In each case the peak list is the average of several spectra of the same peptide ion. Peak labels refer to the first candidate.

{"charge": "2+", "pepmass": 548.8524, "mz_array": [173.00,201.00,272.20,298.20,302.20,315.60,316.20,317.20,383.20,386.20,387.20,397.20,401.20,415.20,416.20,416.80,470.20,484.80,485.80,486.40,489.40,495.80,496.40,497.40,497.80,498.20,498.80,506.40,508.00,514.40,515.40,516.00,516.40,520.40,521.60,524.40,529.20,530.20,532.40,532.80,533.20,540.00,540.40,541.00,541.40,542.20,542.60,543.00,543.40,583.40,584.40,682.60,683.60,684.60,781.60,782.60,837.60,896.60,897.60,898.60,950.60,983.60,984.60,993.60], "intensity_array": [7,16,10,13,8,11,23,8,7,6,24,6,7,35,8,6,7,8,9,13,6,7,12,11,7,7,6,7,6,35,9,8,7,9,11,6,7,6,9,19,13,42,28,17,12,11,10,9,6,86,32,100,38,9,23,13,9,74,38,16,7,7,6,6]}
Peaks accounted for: y4 (486.40); y5 +P (583.40); y6 +V (682.60); y7 +V (781.60); y8 +D (896.60); y9 +S (983.60); b3 +LSD (316.20); b4 +V (415.20); b5 +V (514.40); b8 +PLI (837.60); b9 +L (950.60); b3-H2O (298.20); b4-H2O (397.20); b5-H2O (496.40); a4 (387.20); precursor-H2O++ (540.00); b4 iso1 (416.20); b5 iso1 (515.40); y5 iso1 (584.40); y6 iso1 (683.60); y7 iso1 (782.60); y8 iso1 (897.60)
ID: LSDVVPLILK
Match confidence: 0.99
Molecular formula: C52H93N11O14
Intensity explained: 62%
Bond coverage: 8 of 9
Order not shown by the fragments: none

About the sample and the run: The sample derives from Danio rerio. MS2 fragmentation method: CID. Fragments were measured at unit resolution, so match them within 0.5 m/z.